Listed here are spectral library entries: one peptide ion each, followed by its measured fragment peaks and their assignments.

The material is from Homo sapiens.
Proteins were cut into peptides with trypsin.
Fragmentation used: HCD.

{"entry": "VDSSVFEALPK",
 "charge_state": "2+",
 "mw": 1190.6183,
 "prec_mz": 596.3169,
 "peaks": {"244.165": [100, "y2"],"215.102": [60, "b2"],"136.075": 47,"120.081": [47, "imm F"],"348.156": [44, "int. FEA"],"110.071": 42,"187.108": [38, "a2"],"129.102": [37, "y1-H2O"],"704.402": [35, "y6"],"169.097": 30,"977.530": [26, "y9"],"175.119": 23,"803.464": [18, "y7"],"147.113": [15, "y1"],"353.145": 14,"357.252": [14, "y3"],"226.155": [13, "y2-H2O"],"371.157": [13, "b4-H2O"],"143.118": 13,"187.144": 12,"428.285": [12, "y4"],"175.072": [11, "int. SS"],"1092.556": [10, "y10"],"130.087": [10, "y1-NH3"],"256.129": 10,"557.330": [10, "y5"],"447.223": [10, "int. VFEA"],"183.113": 9,"389.169": [9, "b4"],"159.092": 9,"603.276": 9,"284.127": [9, "b3-H2O"],"141.103": 9,"171.113": 9,"890.502": [9, "y8"],"460.243": 8,"186.124": 8,"183.149": 8,"201.126": 8,"173.129": 8,"621.281": 7,"147.077": [7, "int. SS-CO"],"585.258": 7,"254.077": 7,"424.193": 7,"687.353": 7,"325.150": 7,"272.089": 6,"201.087": [6, "int. EA"],"650.280": 6,"651.737": 6,"277.122": 6,"112.118": 5}}
Conf.: very strong

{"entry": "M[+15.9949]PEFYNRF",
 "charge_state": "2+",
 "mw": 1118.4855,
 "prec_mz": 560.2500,
 "peaks": {"746.362": [100, "y5"],"528.251": [91, "precursor-CH4SO²⁺"],"599.293": [85, "y4"],"315.166": 76,"875.407": [63, "y6"],"454.717": 56,"972.462": [48, "y7"],"181.097": [44, "b2-CH4SO"],"136.076": [39, "imm Y"],"436.232": [37, "y3"],"120.081": [33, "imm F"],"384.155": 25,"357.214": 25,"187.108": 24,"374.241": 23,"885.394": 23,"159.113": 22,"310.141": [22, "b3-CH4SO"],"519.248": 21,"857.398": [20, "y6-H2O"],"491.726": 19,"356.231": 18,"443.204": 17,"246.180": 16,"378.680": 16,"199.108": 15,"153.102": 15,"129.103": 15,"486.734": [14, "y7²⁺"],"227.103": 14,"292.128": 13,"245.097": [13, "b2"],"228.134": 13,"175.120": 13,"728.325": 12,"452.229": 11,"366.143": 10,"446.210": 9,"130.087": 9,"217.101": [9, "a2"],"445.714": 9,"710.328": 9,"200.138": 9,"231.114": 9,"674.851": 8,"110.072": 8,"147.112": 8,"510.241": 8,"241.098": 7,"166.087": [7, "y1"],"330.779": 7}}
Conf.: very strong

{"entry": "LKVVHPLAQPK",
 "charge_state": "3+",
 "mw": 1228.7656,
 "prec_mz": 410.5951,
 "peaks": {"201.123": 100,"129.102": [49, "y1-H2O"],"110.071": [30, "imm H"],"653.399": [21, "y6"],"147.113": [14, "y1"],"156.102": 14,"244.165": [13, "y2"],"141.102": 11,"784.391": 10,"613.334": 8,"130.086": [8, "y1-NH3"],"899.419": 8,"397.255": 7,"260.197": 6,"251.150": 6,"395.732": [6, "y7²⁺"],"183.149": 6,"327.200": [5, "y6²⁺"],"229.118": 5,"336.202": [5, "int. VVH"],"443.259": [5, "y4"],"183.113": 5,"354.143": 4,"217.083": 4,"727.374": 4,"450.215": 4,"226.155": [4, "y2-H2O"],"640.236": 4,"175.119": 4,"237.134": 4,"464.298": [4, "int. KVVH"],"556.347": [4, "y5"],"753.315": 4,"173.056": 3,"199.072": 3,"223.155": 3,"129.066": 3,"145.061": 3,"790.457": [3, "y7"],"392.701": 3,"120.081": 3,"482.308": 3,"171.076": 3,"211.145": 3,"127.050": 3,"882.404": 3,"282.182": [3, "int. PLA"],"184.097": 3,"767.377": 3,"525.208": 3,"526.299": 2,"136.076": 2,"388.732": 2,"166.062": 2,"881.410": 2,"267.109": 2,"710.339": 2,"355.196": [2, "y3-NH3"],"436.750": [2, "y8-NH3²⁺"],"110.061": 2,"558.845": [2, "y10²⁺"],"638.282": 2,"386.727": 2,"201.098": 2}}
Conf.: very strong